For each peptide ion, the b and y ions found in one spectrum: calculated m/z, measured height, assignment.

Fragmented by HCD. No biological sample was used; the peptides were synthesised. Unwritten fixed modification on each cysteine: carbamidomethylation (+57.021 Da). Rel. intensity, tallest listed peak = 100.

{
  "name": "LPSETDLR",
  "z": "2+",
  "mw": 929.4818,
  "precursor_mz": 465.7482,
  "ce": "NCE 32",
  "productMz": [175.119,211.144,288.203,403.230,409.206,427.219,504.278,633.320,643.293,720.352,817.405],
  "RelativeIntensity": [7.0,7.0,75.0,3.0,80.0,1.0,14.0,23.0,7.0,100.0,39.0],
  "assignment": ["y(1)","b(2)","y(2)","y(3)","y(7)^2+","b(4)","y(4)","y(5)","b(6)","y(6)","y(7)"]
}

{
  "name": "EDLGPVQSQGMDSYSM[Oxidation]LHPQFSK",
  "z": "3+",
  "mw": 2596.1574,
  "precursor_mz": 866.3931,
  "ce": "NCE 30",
  "productMz": [147.113,234.145,245.077,381.213,606.325,728.332,743.383,822.363,929.909,993.938,1090.535,1120.509],
  "RelativeIntensity": [7.1,14.3,35.7,14.3,100.0,21.4,14.3,21.4,28.6,14.3,14.3,14.3],
  "assignment": ["y(1)","y(2)","b(2)","y(3)","y(5)","y(12)^2+","y(6)","y(14)^2+","y(16)^2+","y(17)^2+","y(9)","y(20)^2+"]
}

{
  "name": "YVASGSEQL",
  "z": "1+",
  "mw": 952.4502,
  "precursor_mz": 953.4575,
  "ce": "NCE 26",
  "productMz": [132.102,260.160,263.139,334.176,389.203,421.208,476.235,478.230,533.257,565.262,620.289,691.326,694.304,790.394,822.363],
  "RelativeIntensity": [2.0,42.0,23.0,14.0,13.0,15.0,13.0,18.0,29.0,23.0,70.0,100.0,52.0,5.0,73.0],
  "assignment": ["y(1)","y(2)","b(2)","b(3)","y(3)","b(4)","y(4)","b(5)","y(5)","b(6)","y(6)","y(7)","b(7)","y(8)","b(8)"]
}

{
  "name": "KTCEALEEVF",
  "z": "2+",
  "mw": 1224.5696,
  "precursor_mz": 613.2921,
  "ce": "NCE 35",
  "productMz": [166.086,230.150,265.155,295.634,390.181,519.223,590.260,703.344,832.387,961.430,1060.498],
  "RelativeIntensity": [100.0,2.0,24.0,2.0,3.0,10.0,35.0,47.0,57.0,81.0,10.0],
  "assignment": ["y(1)","b(2)","y(2)","b(5)^2+","b(3)","b(4)","b(5)","b(6)","b(7)","b(8)","b(9)"]
}

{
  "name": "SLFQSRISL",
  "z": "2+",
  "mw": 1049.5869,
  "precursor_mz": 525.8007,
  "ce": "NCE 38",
  "productMz": [132.102,201.123,219.134,332.218,348.192,360.195,488.319,575.351,703.410,719.383,832.468,850.478,919.500,963.562],
  "RelativeIntensity": [7.0,32.0,11.0,1.0,2.0,1.0,7.0,64.0,70.0,17.0,5.0,100.0,1.0,1.0],
  "assignment": ["y(1)","b(2)","y(2)","y(3)","b(3)","b(6)^2+","y(4)","y(5)","y(6)","b(6)","b(7)","y(7)","b(8)","y(8)"]
}

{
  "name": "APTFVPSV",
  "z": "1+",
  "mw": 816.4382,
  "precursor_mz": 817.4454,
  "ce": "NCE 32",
  "productMz": [169.097,205.118,270.145,302.171,401.239,417.213,516.282,613.334,700.366,746.408],
  "RelativeIntensity": [12.0,9.0,33.0,72.0,16.0,100.0,89.0,4.0,3.0,2.0],
  "assignment": ["b(2)","y(2)","b(3)","y(3)","y(4)","b(4)","b(5)","b(6)","b(7)","y(7)"]
}

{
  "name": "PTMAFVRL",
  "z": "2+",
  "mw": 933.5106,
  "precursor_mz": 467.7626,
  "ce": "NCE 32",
  "productMz": [132.102,199.108,288.203,330.148,387.271,401.185,402.215,534.340,605.377,736.417,803.423,837.465],
  "RelativeIntensity": [3.0,26.0,3.0,3.0,5.0,2.0,2.0,20.0,50.0,90.0,2.0,100.0],
  "assignment": ["y(1)","b(2)","y(2)","b(3)","y(3)","b(4)","b(7)^2+","y(4)","y(5)","y(6)","b(7)","y(7)"]
}

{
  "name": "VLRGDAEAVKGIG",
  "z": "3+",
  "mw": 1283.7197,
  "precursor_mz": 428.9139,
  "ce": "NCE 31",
  "productMz": [189.123,213.160,237.158,271.158,272.676,306.677,369.261,371.198,374.240,430.230,473.308,536.791,541.309,544.345,548.809,593.333,612.346,673.388,741.389,812.426,911.495],
  "RelativeIntensity": [5.0,8.0,5.0,10.0,4.0,4.0,8.0,10.0,75.0,3.0,50.0,6.0,83.0,54.0,23.0,21.0,100.0,8.0,53.0,28.0,10.0],
  "assignment": ["y(2)","b(2)","y(5)^2+","b(5)^2+","y(6)^2+","b(6)^2+","b(3)","b(7)^2+","y(4)","y(9)^2+","y(5)","y(11)^2+","b(5)","y(6)","b(11)^2+","y(12)^2+","b(6)","y(7)","b(7)","b(8)","b(9)"]
}

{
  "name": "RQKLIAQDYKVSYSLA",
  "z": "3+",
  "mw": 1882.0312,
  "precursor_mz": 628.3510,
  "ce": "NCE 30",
  "productMz": [203.139,263.677,285.167,290.171,320.219,355.737,413.262,419.767,453.234,477.280,526.346,558.812,622.859,639.430,672.393,710.467,715.909,767.430,797.441,838.526,840.957,897.499,930.493,953.553,1045.520,1116.616,1173.579,1244.616],
  "RelativeIntensity": [87.6,9.3,7.2,10.3,14.4,8.2,12.4,8.2,2.1,34.0,23.7,17.5,37.1,39.2,46.4,19.6,41.2,7.2,25.8,11.3,100.0,12.4,6.2,17.5,11.3,10.3,4.1,5.2],
  "assignment": ["y(2)","b(4)^2+","b(2)","y(3)","b(5)^2+","b(6)^2+","b(3)","b(7)^2+","y(4)","b(8)^2+","b(4)","b(9)^2+","b(10)^2+","b(5)","b(11)^2+","b(6)","b(12)^2+","y(7)","b(13)^2+","b(7)","b(14)^2+","b(15)^2+","y(8)","b(8)","y(9)","b(9)","y(10)","y(11)"]
}